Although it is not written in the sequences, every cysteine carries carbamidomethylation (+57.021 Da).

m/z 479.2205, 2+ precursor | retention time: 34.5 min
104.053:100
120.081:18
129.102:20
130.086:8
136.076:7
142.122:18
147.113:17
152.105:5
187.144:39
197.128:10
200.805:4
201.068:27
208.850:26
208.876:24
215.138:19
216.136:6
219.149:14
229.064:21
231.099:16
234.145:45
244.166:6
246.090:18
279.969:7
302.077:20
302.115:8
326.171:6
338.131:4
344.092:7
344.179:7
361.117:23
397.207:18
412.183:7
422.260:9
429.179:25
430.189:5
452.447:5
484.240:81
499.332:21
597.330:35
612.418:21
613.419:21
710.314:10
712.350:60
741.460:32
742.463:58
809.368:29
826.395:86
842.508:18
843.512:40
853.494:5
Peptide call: MNDISYSK - confident, 99%
Modified residues: none
Elemental formula: C40H64N10O15S
Error: -0.9 ppm
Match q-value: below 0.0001
Protein: Large ribosomal subunit protein bL20 (rplT, A0A3S6QQ13)
Taxon: Liquorilactobacillus hordei
Observed mass: 956.426 Da
Order taken from the database: none
What each peak is: y1+ (147.113), y2+ (234.145), y3+ (397.207), y4+ (484.240), y6+ (712.350), y7+ (826.395), b2+ (246.090), b3+ (361.117), y1-H2O+ (129.102), y1-NH3+ (130.086), y2-H2O+ (216.136), y7-NH3+ (809.368), b2-NH3+ (229.064), b3-NH3+ (344.092), imm(M) (104.053), imm(Y) (136.076)

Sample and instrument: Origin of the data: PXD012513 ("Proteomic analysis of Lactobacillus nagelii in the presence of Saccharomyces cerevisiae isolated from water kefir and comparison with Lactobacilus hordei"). The sample: organism: Liquorilactobacillus hordei; strain: TMW 1.1822; material: whole culture cells; treatment: none (single culture); time: 10 hour; medium: water kefir medium. Proteolytic enzyme: trypsin. MS2 spectra: HCD, acquired on Q Exactive HF.